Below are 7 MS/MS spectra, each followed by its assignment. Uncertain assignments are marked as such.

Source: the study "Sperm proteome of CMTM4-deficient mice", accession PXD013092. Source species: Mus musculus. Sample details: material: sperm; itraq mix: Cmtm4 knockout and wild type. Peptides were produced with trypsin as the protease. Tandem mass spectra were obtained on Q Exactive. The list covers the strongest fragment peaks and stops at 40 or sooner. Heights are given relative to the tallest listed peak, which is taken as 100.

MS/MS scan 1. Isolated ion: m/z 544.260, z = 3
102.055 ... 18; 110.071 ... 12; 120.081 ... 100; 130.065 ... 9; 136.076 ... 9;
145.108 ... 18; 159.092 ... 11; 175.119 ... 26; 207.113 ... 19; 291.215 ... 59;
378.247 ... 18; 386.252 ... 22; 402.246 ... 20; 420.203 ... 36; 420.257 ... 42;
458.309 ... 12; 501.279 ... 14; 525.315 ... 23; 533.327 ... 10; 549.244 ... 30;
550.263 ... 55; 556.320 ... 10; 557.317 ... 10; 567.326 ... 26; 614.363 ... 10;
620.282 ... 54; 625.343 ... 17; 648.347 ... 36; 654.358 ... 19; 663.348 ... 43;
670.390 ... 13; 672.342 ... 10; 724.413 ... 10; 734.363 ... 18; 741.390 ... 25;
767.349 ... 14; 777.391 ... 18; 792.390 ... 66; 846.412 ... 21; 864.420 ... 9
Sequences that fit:
  [iTRAQ4plex]-IQFN[Deamidated]ESFAEMNR [confident, 99%]
Bonds covered: 8 of 11
Peaks accounted for:
m/z 175.119: y1
m/z 420.203: y3
m/z 549.244: y4
m/z 620.282: y5
m/z 767.349: y6
m/z 386.252: b2
m/z 648.347: b4
m/z 777.391: b5
m/z 864.420: b6
m/z 846.412: b6-H2O
m/z 102.055: immonium E
m/z 120.081: immonium F
m/z 145.108: cleaved tag

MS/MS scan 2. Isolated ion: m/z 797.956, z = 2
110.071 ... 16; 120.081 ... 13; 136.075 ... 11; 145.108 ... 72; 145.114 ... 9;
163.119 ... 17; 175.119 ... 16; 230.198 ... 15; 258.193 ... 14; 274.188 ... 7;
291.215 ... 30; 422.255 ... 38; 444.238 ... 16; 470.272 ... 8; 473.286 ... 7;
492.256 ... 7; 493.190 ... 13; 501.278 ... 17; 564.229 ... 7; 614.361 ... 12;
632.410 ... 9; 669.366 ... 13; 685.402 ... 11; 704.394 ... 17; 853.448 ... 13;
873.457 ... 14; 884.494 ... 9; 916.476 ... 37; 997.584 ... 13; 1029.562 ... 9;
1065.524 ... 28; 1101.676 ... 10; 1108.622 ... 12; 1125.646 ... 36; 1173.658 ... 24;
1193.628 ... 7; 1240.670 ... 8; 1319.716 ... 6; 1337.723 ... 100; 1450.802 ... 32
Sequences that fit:
  [iTRAQ4plex]-IPDQLVILDMK[iTRAQ4plex] with a sodium ion in place of a proton (+21.982 Da); the site is not settled [probable, 90%]
Peaks accounted for:
m/z 291.215: y1
m/z 422.255: y2
m/z 884.494: y6
m/z 997.584: y7
m/z 1125.646: y8
m/z 1240.670: y9
m/z 1337.723: y10
m/z 669.366: y10++
m/z 258.193: b1
m/z 470.272: b3
m/z 1173.658: b9
m/z 274.188: y1-NH3
m/z 1108.622: y8-NH3
m/z 1319.716: y10-H2O
m/z 230.198: a1
m/z 145.108: cleaved tag

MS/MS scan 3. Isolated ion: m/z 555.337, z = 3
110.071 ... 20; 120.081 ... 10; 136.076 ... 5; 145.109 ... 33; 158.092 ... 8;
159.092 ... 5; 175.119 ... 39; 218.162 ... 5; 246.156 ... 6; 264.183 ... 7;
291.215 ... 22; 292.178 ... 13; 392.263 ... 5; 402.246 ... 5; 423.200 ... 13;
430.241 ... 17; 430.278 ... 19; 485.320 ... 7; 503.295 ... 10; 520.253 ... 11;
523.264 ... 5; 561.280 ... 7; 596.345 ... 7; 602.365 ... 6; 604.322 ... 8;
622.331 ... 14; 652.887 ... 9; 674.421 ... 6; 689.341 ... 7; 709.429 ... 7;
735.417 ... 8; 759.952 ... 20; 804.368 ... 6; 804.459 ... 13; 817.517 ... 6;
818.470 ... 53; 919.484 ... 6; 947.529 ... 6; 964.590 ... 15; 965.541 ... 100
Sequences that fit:
  [iTRAQ4plex]-TLLK[iTRAQ4plex]DTTVTGLGR selected as M+1 [confident, 99%]
Bonds covered: 9 of 12
Peaks accounted for:
m/z 175.119: y1
m/z 402.246: y4
m/z 503.295: y5
m/z 602.365: y6
m/z 804.459: y8
m/z 919.484: y9
m/z 596.345: y10++
m/z 652.887: y11++
m/z 709.429: y12++
m/z 246.156: b1
m/z 430.278: b5++
m/z 158.092: y1-NH3
m/z 218.162: a1
m/z 145.109: cleaved tag

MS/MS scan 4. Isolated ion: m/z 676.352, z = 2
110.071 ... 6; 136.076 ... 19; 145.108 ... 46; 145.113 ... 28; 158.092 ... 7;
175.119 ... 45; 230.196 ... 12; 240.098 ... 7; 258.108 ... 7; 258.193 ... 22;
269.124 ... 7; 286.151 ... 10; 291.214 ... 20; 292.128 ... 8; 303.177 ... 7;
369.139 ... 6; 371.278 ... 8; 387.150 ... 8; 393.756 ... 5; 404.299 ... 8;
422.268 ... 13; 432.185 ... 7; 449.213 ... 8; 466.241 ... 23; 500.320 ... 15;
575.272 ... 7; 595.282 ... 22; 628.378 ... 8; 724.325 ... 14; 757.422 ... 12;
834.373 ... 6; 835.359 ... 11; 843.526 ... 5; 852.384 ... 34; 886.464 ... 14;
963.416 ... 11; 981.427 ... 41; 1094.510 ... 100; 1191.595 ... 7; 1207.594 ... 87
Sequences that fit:
  [iTRAQ4plex]-ILEQEEYQR [confident, 99%]
Bonds covered: 8 of 8
Specificity: one end was not made by the enzyme
Peaks accounted for:
m/z 175.119: y1
m/z 303.177: y2
m/z 466.241: y3
m/z 595.282: y4
m/z 724.325: y5
m/z 852.384: y6
m/z 981.427: y7
m/z 1094.510: y8
m/z 258.193: b1
m/z 371.278: b2
m/z 500.320: b3
m/z 628.378: b4
m/z 757.422: b5
m/z 886.464: b6
m/z 158.092: y1-NH3
m/z 286.151: y2-NH3
m/z 449.213: y3-NH3
m/z 834.373: y6-H2O
m/z 835.359: y6-NH3
m/z 963.416: y7-H2O
m/z 230.196: a1
m/z 240.098: int. EQ-H2O
m/z 258.108: int. EQ
m/z 292.128: int. YQ
m/z 369.139: int. EQE-H2O
m/z 387.150: int. EQE
m/z 136.076: immonium Y
m/z 145.108: cleaved tag

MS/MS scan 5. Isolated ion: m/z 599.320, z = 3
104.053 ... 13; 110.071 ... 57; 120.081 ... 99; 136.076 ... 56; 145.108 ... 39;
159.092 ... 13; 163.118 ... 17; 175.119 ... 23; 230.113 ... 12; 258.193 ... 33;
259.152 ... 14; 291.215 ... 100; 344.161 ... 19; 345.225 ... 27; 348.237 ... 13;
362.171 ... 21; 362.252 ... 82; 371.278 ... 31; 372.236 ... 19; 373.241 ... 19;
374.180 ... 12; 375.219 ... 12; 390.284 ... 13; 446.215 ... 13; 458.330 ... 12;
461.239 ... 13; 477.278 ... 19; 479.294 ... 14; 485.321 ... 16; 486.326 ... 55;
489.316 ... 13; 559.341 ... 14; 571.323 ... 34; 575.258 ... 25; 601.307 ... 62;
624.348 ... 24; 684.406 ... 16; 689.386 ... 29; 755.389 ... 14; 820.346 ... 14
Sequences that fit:
  [iTRAQ4plex]-NDLNPMFLDQVAK[iTRAQ4plex] selected as M+3 [unlikely, 20%]
  [iTRAQ4plex]-NDLNPMFLDQ[Deamidated]VAK[iTRAQ4plex] selected as M+2 [unlikely, 20%]
  none of these [possible, 60%]
Deamidation and a 13C precursor both add about 1 Da.
Peaks accounted for (top candidate):
m/z 291.215: y1
m/z 362.252: y2
m/z 259.152: b1
m/z 374.180: b2
m/z 601.307: b4
m/z 345.225: y2-NH3
m/z 104.053: immonium M
m/z 120.081: immonium F
m/z 145.108: cleaved tag

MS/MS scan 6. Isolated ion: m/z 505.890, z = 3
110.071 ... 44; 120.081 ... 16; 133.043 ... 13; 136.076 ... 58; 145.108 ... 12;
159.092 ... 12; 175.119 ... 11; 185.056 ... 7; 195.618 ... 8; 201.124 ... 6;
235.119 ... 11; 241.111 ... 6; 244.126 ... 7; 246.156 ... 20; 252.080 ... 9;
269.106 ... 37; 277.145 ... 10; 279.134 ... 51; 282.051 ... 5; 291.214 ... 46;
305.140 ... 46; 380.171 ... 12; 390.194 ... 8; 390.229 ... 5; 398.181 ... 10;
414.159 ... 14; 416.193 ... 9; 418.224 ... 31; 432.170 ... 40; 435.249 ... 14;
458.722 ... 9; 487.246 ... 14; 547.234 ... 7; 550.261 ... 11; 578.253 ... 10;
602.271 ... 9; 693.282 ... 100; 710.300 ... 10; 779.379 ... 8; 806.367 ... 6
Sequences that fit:
  [iTRAQ4plex]-C[Carbamidomethyl]LC[Carbamidomethyl]DLYMHPY [confident, 99%]
Bonds covered: 8 of 9
Specificity: one end was not made by the enzyme
Peaks accounted for:
m/z 279.134: y2
m/z 416.193: y3
m/z 547.234: y4
m/z 710.300: y5
m/z 305.140: b1
m/z 418.224: b2
m/z 578.253: b3
m/z 693.282: b4
m/z 806.367: b5
m/z 398.181: y3-H2O
m/z 277.145: a1
m/z 390.229: a2
m/z 550.261: a3
m/z 235.119: int. HP
m/z 241.111: int. MH-CO
m/z 269.106: int. MH
m/z 432.170: int. YMH
m/z 110.071: immonium H
m/z 133.043: immonium C(cam)
m/z 136.076: immonium Y
m/z 145.108: cleaved tag

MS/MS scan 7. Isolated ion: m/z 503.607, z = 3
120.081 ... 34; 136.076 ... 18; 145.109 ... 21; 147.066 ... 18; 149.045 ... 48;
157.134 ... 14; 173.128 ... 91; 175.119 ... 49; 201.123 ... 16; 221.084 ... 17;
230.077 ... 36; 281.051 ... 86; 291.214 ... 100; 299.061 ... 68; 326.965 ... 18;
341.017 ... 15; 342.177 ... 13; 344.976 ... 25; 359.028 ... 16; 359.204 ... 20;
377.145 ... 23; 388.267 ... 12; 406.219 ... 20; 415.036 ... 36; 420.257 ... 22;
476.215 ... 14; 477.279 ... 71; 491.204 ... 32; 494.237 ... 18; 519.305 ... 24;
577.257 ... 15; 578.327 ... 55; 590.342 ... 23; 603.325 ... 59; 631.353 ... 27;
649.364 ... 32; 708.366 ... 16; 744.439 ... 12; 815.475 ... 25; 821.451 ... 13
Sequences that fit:
  TVDNFVALATGEK[iTRAQ4plex] [confident, 99%]
Bonds covered: 7 of 12
Peaks accounted for:
m/z 291.214: y1
m/z 420.257: y2
m/z 477.279: y3
m/z 578.327: y4
m/z 649.364: y5
m/z 201.123: b2
m/z 577.257: b5
m/z 631.353: y5-H2O
m/z 744.439: y6-H2O
m/z 815.475: y7-H2O
m/z 173.128: a2
m/z 377.145: int. DNF
m/z 476.215: int. VDNF
m/z 120.081: immonium F
m/z 145.109: cleaved tag